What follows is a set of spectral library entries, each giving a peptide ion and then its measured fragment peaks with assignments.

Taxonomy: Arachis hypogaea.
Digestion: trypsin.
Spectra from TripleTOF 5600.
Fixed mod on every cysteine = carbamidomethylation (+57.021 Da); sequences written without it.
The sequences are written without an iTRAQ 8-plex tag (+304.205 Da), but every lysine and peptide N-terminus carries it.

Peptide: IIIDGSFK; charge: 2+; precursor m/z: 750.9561
139.089 1
141.097 2
141.106 1
143.105 8
145.104 5
145.113 7
147.113 3
161.115 2
163.115 2
201.185 16
203.187 3
205.192 2
219.195 12
221.198 2
251.147 1
304.235 2
305.212 11 intact tag
376.257 1
390.295 3 a_1
390.312 4
398.213 1
417.289 2
418.298 36 b_1
451.313 9 y_1
451.331 4
503.388 3 a_2
522.353 1
531.378 13 b_2
598.365 1
598.384 2 y_2
644.450 4
644.474 3 b_3
742.415 6
742.441 12 y_4
759.481 8 b_4
759.505 4
857.453 7 y_5
857.485 3
876.391 1
885.518 2 b_6-18
903.514 2
970.514 3
970.541 7 y_6
970.574 2
1032.582 1 b_7-18
1039.473 1
1050.583 2
1083.622 13 y_7
1083.659 6
1084.585 3
1084.612 2
1196.701 23
1197.665 2
1197.727 3
1282.686 3
1282.714 3
1282.744 3
1339.800 2
1354.791 2
1356.783 1
1356.829 2
1357.769 2
1481.858 2
1500.906 100 parent
Confidence: 0.99